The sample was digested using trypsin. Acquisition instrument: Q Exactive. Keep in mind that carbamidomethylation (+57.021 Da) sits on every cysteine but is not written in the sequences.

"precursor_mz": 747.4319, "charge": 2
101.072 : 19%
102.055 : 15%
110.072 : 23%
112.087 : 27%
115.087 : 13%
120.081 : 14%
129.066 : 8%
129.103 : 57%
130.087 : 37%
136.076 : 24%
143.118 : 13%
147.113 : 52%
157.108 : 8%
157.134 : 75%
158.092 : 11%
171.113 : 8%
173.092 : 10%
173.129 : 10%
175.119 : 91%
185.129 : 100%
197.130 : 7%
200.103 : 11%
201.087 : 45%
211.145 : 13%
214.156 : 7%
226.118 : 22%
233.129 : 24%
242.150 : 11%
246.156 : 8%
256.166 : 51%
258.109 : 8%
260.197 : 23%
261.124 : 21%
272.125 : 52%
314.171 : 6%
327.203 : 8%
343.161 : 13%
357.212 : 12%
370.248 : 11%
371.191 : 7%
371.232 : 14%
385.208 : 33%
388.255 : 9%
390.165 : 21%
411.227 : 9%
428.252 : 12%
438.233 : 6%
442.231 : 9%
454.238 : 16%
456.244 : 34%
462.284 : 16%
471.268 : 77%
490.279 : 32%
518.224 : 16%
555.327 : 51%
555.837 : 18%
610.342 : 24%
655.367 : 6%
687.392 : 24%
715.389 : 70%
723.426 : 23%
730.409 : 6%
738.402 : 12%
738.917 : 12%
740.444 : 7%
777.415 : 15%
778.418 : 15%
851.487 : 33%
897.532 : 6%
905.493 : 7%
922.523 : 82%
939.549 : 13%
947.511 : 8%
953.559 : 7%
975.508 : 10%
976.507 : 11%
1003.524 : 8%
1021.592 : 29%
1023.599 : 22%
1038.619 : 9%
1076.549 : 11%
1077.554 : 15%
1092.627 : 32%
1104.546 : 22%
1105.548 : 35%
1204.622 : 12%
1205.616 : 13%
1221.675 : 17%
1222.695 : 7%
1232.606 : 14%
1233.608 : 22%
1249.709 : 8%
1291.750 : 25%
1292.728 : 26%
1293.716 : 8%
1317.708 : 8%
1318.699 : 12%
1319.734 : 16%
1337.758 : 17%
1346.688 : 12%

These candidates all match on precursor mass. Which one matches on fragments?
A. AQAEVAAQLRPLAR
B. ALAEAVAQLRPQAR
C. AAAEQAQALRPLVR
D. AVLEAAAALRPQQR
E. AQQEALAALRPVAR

Choice B (ALAEAVAQLRPQAR). Matched b and y ions per candidate: 4 for A, 14 for B, 3 for C, 4 for D and 4 for E.

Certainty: 0.99
Assigned peaks:
y1: 175.119
y2: 246.156
y4: 471.268
y6: 740.444
y8: 939.549
y9: 1038.619
y10^2: 555.327
y12^2: 655.367
b2: 185.129
b3: 256.166
b4: 385.208
b5: 456.244
b10: 1023.599
b13: 1319.734
y1-H2O: 157.108
y1-NH3: 158.092
y4-NH3: 454.238
y5-NH3: 610.342
y6-NH3: 723.426
y7-NH3: 851.487
y8-NH3: 922.523
y9-NH3: 1021.592
y10-NH3: 1092.627
y11-NH3: 1221.675
b5-H2O: 438.233
a2: 157.134
a4: 357.212
a5: 428.252
a13: 1291.750
p-NH3^2: 738.917
internal AV-CO: 143.118
internal AV: 171.113
internal AE-CO: 173.092
internal AQ: 200.103
internal AE: 201.087
internal QL-CO: 214.156
internal PQ: 226.118
internal QL: 242.150
internal AEA: 272.125
internal LAE: 314.171
internal AEAV: 371.191
imm(Q): 101.072
imm(E): 102.055
imm(R-NH3): 112.087
Likely interfering peptide: RYGLPQPYEQLK [z=2] - y1 147.113, y2 260.197, y3 388.255, b4 490.279, b6 715.389, y6 777.415, b8 975.508, b9 1104.546, b10 1232.606